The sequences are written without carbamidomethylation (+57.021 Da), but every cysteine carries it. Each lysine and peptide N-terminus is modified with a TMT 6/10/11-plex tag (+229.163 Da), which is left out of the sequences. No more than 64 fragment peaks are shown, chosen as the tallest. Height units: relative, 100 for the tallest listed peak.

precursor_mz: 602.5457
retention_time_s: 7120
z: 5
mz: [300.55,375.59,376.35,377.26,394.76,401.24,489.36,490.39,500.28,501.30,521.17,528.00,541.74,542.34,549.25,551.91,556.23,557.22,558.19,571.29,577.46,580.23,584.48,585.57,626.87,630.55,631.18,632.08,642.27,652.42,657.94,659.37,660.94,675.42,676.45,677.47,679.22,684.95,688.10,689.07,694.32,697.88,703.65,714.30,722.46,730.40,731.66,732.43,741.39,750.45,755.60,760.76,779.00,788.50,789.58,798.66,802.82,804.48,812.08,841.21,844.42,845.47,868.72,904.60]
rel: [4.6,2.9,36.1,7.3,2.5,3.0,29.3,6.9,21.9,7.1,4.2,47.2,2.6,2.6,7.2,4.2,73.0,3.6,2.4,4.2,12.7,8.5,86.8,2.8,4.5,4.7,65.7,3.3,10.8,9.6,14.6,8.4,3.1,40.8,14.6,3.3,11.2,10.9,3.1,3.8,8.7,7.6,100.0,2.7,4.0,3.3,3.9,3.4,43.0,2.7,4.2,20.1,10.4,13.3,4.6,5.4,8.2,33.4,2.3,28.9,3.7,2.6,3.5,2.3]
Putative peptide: GNVVMNIQHDKFEHILADIK
Chance of being right: 0.99
PTMs: only the fixed ones; Monoisotopic mass: 3007.6886 Da; Intensity explained: 58%; Backbone bonds with an ion: 14 of 19; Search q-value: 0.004; Precursor neutral mass: 3007.692 Da; Peptide ends: one end was not made by the enzyme; Residues whose order the peaks leave open: G1-N2, H9-F12, E13-H14
Ion assignments:
| m/z | ion |
|---|---|
| 376.35 | y1 |
| 489.36 | y2 |
| 675.42 | y4 |
| 788.50 | y5 |
| 584.48 | y8++ |
| 642.27 | y12+++ |
| 684.95 | y13+++ |
| 760.76 | y15+++ |
| 804.48 | y16+++ |
| 401.24 | b2 |
| 500.28 | b3 |
| 730.40 | b5 |
| 844.42 | b6 |
| 703.65 | b14+++ |
| 741.39 | b15+++ |
| 779.00 | b16+++ |
| 802.82 | b17+++ |
| 657.94 | y9++ or b13+++ |
| 377.26 | y1 isotope |
| 490.39 | y2 isotope |
| 501.30 | b3 isotope |
| 676.45 | y4 isotope |
| 789.58 | y5 isotope |

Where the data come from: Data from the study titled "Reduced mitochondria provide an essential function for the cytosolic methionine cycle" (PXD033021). The sample analysed here came from Paratrimastix pyriformis. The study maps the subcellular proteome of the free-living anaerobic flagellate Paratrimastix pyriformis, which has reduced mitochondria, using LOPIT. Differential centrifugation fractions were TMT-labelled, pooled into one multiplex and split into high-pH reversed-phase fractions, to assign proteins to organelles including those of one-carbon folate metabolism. The sample: material: cells; tmt channels: differential centrifugation subcellular fractions (LOPIT). Protein cleavage by trypsin. Mass spectrometer: Orbitrap Fusion. Fragmentation method: CID. Fragment m/z values are accurate only to about 0.5.